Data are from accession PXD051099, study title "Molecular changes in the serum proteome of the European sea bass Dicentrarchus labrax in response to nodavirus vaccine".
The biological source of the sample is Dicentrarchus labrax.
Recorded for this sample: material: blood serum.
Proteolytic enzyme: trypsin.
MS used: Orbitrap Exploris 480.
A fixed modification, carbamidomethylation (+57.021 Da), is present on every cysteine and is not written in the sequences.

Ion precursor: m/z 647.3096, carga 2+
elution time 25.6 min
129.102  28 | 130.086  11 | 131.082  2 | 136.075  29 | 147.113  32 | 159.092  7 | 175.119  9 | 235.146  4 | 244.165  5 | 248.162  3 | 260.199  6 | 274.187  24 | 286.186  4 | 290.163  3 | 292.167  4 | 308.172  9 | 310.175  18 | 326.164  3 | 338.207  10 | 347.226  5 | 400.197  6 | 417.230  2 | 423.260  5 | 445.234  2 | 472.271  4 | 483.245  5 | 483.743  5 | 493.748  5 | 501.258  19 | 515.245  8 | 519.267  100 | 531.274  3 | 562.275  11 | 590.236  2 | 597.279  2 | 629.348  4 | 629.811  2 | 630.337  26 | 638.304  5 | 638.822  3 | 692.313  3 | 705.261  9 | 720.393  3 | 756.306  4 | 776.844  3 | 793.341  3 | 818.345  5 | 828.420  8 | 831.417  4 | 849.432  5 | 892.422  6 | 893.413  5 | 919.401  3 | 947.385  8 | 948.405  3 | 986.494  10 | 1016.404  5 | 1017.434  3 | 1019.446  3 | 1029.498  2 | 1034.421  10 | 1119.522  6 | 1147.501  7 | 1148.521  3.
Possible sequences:
* SARCDDLESLK (very strong)
Modifications: only the fixed ones
Theoretical neutral mass: 1292.6031 Da
Matched intensity: 24%
Cleavages seen: 6 of 10
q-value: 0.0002
Measured neutral mass: 1292.605 Da
Stretches of unproven order: S1-D5
Annotated peaks:
- 147.113: y1
- 260.199: y2
- 347.226: y3
- 590.236: b5
- 705.261: b6
- 818.345: b7
- 947.385: b8
- 1034.421: b9
- 1147.501: b10
- 129.102: y1-H2O
- 130.086: y1-NH3
- 1016.404: b9-H2O
- 131.082: a2
- 638.304: parent-H2O++